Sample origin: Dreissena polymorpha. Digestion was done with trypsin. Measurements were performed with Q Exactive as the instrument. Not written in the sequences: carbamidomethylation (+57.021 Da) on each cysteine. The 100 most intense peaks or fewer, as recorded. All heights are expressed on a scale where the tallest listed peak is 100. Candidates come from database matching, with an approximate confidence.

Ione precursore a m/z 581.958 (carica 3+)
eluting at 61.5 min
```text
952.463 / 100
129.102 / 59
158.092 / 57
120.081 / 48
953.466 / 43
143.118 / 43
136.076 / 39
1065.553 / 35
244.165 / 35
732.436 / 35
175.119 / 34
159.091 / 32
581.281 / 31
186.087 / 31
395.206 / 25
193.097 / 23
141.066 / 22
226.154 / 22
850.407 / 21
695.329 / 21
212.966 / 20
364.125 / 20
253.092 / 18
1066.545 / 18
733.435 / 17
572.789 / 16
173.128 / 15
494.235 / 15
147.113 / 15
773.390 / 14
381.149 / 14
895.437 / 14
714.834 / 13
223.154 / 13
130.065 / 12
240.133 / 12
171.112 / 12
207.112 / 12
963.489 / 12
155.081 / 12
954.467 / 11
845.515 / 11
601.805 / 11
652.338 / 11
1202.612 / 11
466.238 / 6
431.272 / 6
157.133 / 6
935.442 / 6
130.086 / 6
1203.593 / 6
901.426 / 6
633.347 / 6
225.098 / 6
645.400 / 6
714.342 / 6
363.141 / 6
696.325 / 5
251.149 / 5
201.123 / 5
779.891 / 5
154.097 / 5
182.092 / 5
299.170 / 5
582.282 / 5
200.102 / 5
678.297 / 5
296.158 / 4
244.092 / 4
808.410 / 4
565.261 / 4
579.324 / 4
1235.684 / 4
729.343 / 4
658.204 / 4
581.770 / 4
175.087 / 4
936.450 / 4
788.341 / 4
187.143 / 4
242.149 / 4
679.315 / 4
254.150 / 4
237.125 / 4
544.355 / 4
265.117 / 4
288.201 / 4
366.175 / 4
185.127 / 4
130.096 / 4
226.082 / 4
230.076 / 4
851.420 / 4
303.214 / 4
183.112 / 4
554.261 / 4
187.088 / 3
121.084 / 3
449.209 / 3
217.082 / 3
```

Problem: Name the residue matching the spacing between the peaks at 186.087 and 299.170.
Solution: With a residue mass of 113.084, leucine or isoleucine (L/I) matches the gap of 113.083.

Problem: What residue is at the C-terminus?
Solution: R, arginine.

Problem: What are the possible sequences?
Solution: {"NAIQDHIGSLNWGYR": 0.99}

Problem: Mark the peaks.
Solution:
952.463  y8
158.092  a2
953.466  y8 M+1
136.076  imm. Y
1065.553  y9
175.119  y1
159.091  imm. W
186.087  b2
395.206  y3
695.329  y5
494.235  int. IQDH
381.149  int. QDH
895.437  y7
714.834  y12-NH3^2
954.467  y8 M+2
601.805  y10^2
1202.612  y10
935.442  y8-NH3
714.342  y12-H2O^2
779.891  y13^2
299.170  b3
678.297  y5-NH3
808.410  y6
936.450  y8-NH3 M+1
679.315  b6
366.175  int. DHI
187.088  b2 M+1

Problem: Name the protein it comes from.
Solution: Uncharacterized protein (DPMN_121039, A0A9D4JP42), residues 246 to 260.

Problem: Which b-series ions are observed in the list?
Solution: b2, b3 and b6.

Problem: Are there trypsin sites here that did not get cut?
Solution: Zero.